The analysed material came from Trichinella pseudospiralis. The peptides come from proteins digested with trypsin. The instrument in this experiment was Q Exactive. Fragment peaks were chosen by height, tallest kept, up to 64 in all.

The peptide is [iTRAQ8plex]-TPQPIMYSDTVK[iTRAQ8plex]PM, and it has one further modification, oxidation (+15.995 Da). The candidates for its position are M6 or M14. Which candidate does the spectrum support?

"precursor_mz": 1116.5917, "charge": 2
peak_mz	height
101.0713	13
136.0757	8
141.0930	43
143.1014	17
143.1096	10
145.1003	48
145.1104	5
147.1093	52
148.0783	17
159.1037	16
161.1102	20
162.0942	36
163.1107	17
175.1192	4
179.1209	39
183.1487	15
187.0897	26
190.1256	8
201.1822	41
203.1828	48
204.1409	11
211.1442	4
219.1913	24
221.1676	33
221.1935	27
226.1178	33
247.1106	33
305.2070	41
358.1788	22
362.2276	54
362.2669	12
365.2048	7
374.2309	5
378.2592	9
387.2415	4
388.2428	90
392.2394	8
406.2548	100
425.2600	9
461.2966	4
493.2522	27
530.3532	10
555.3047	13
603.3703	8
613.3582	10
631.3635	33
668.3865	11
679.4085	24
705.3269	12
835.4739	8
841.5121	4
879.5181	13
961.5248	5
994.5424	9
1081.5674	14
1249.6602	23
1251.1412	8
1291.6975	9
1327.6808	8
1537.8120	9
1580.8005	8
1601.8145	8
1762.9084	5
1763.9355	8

The assignment to M6 agrees with y2 at 247.1106, y3 at 679.4085 and y7 at 1081.5674, while the assignment to M14 does not. The modification sits at M6, so the peptide is [iTRAQ8plex]-TPQPIM[Oxidation]YSDTVK[iTRAQ8plex]PM.

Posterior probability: 0.99
Marked peaks:
- 406.2548: b1
- 305.2070: tag ion
- 631.3635: b3
- 247.1106: y2
- 679.4085: y3
- 358.1788: internal PIM[Oxidation]
- 1081.5674: y7
- 101.0713: imm. Q
- 879.5181: y5
- 613.3582: b3-H2O
- 1537.8120: y11-CH4SO
- 378.2592: a1
- 994.5424: y6
- 603.3703: a3
- 1327.6808: y9-CH4SO
- 136.0757: imm. Y
- 1601.8145: y11
- 1762.9084: y13-CH4SO
- 841.5121: b5